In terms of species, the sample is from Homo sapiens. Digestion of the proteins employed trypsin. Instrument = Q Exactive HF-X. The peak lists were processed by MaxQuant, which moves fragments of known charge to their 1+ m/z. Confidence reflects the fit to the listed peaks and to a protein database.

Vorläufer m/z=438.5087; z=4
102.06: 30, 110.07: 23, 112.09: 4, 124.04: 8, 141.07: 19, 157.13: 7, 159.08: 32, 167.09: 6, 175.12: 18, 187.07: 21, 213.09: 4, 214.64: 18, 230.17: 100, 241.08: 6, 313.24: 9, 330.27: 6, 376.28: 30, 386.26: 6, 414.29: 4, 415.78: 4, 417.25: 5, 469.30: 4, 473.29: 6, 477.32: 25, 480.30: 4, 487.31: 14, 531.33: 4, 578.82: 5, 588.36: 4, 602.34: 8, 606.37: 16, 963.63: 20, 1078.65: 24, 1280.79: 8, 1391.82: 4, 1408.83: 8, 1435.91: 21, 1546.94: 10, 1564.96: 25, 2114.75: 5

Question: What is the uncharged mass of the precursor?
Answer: 1750.006 Da; that is (m/z − 1.00728) times 4.

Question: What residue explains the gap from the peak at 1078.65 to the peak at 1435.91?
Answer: Spacing 357.26 -> lysine (K) with a TMT 6/10/11-plex tag, residue mass 357.26.

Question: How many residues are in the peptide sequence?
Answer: 9 residues in total.

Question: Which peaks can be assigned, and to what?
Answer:
ion	m/z
y1	376.28
y2	477.32
y3	606.37
y4	963.63
y5	1078.65
y6	1435.91
y7	1564.96
b2	187.07
y3-H2O	588.36
y7-H2O	1546.94
a2	159.08
internal-EK[TMT6plex]-H2O	469.30
internal-K[TMT6plex]D	473.29
internal-EK[TMT6plex]	487.31
internal-EK[TMT6plex]D	602.34
E immonium	102.06
intact tag	230.17

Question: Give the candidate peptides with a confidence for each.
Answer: GEEK[TMT6plex]DK[TMT6plex]ETK[TMT6plex]
Estimated confidence: firm, 99%
Runners-up: nothing close